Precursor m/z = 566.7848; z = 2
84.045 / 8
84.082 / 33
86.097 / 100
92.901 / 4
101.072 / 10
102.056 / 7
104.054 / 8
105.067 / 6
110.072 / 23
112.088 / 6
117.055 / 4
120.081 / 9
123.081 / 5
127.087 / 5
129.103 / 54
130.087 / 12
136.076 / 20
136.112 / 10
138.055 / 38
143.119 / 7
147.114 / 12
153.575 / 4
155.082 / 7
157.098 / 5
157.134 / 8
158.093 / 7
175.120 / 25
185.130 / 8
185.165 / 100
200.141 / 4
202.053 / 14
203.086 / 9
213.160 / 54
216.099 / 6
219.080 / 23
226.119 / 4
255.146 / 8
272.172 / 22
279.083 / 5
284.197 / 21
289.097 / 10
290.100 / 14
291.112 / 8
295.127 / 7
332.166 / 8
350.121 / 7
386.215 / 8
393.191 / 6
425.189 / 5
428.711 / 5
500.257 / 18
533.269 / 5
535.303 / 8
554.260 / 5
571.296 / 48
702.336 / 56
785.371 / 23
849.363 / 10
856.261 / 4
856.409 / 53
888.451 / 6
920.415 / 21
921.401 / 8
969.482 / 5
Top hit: VLAM[Oxidation]MANNPR
P(correct): 98%
Precursor error: +1.9 ppm
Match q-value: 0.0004
Source protein: Probable inorganic carbon transporter subunit DabA (dabA, A0A0K2GK39)
Position in protein: 794-803
Taxon: Nitrospira moscoviensis
Neutral mass: 1131.555 Da
Residues whose order the peaks leave open: V1-L2
Assignments: imm(L/I) = 86.097 | imm(M) = 104.054 | imm(R-NH3) = 112.088 | int. LA-CO = 157.134 | y1-NH3 = 158.093 | y1 = 175.120 | int. LA = 185.130 | a2 = 185.165 | int. MA = 203.086 | b2 = 213.160 | int. AM[Oxidation] = 219.080 | y2-NH3 = 255.146 | y2 = 272.172 | int. M[Oxidation]M = 279.083 | b3 = 284.197 | int. LAM[Oxidation] = 332.166 | int. AM[Oxidation]M = 350.121 | y3 = 386.215 | y7-CH4SO++ = 393.191 | y7++ = 425.189 | y4 = 500.257 | y5 = 571.296 | y6 = 702.336 | y7-CH4SO = 785.371 | y8-CH4SO = 856.409 | y8 = 920.415

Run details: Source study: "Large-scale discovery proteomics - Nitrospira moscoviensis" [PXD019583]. The sample was prepared from Nitrospira moscoviensis. Conditions of this sample: strain: M-1; genome: NZ_CP011801.1; material: cells; medium: NOB mineral salts medium with nitrite; setting: membrane bioreactor, steady state; extract: membrane protein fraction (DDM solubilised). The proteins had been digested by trypsin. Spectra from Q Exactive.